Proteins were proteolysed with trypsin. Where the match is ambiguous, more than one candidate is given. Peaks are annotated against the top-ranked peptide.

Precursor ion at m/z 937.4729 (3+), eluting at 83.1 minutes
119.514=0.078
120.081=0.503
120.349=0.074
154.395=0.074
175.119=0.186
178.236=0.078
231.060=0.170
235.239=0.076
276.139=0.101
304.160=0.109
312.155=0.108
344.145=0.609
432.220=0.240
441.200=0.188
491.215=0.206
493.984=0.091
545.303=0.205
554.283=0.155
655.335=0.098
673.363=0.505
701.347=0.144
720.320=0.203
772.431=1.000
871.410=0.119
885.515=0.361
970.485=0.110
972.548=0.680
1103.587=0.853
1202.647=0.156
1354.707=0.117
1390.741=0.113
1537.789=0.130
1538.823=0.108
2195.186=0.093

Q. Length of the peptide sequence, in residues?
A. Its length is 24 residues.

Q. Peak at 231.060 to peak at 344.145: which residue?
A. The difference is 113.085, which corresponds to leucine or isoleucine (L/I), residue mass 113.084.

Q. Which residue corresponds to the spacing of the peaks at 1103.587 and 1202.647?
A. That is a gap of 99.060, so it matches valine (V) (residue mass 99.068).

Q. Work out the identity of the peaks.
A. y1 +R = 175.119, y2 +E = 304.160, y3 +Q = 432.220, y4 +I = 545.303, y5 +Q = 673.363, y6 +V = 772.431, y7 +I = 885.515, y8 +S = 972.548, y9 +M = 1103.587, y10 +V = 1202.647, y12 +ST = 1390.741, b2 +DD = 231.060, b3 +L = 344.145, b4 +F = 491.215, b6 +QT = 720.320, PVD internal = 312.155, PVDE internal = 441.200, PVDEL internal = 554.283, PVDELF internal = 701.347, imm F = 120.081

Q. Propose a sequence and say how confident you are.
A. DDLFQTPVDELFSTVMSIVQIQER, 99%